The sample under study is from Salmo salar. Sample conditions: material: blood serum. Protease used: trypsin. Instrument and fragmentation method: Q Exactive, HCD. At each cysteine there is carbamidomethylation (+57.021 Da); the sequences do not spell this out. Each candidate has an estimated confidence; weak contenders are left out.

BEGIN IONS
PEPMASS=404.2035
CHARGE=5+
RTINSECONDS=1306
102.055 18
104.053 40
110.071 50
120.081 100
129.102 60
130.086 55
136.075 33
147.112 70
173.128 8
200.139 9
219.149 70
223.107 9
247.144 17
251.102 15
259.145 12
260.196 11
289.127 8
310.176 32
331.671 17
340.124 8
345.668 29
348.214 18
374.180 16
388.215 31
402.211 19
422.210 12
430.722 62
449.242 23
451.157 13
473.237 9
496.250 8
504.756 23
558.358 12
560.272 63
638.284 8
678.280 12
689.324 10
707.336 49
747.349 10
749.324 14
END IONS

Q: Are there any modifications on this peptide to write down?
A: Modifications to report: none.

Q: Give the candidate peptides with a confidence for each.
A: LSTHHNLGMESDHLNALK
Estimated probability: 99%

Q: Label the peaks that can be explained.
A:
- 102.055: immonium E
- 104.053: immonium M
- 110.071: immonium H
- 129.102: y1-H2O+
- 130.086: y1-NH3+
- 147.112: y1+
- 173.128: a2+
- 260.196: y2+
- 340.124: internal-SDH
- 345.668: b6++
- 348.214: y6++
- 374.180: b10+++
- 402.211: b7++
- 422.210: b8-NH3++
- 430.722: b8++
- 449.242: y8++
- 504.756: y9-H2O++
- 558.358: y5+

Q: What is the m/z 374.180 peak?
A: m/z 374.180 represents b10+++, namely the first 10 residues (LSTHHNLGME), charge 3+.

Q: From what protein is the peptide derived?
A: Transcobalamin-2 (TCO2, C0H8M3), residues 58 to 75.

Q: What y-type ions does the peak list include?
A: y1, y2, y5, y6 and y8.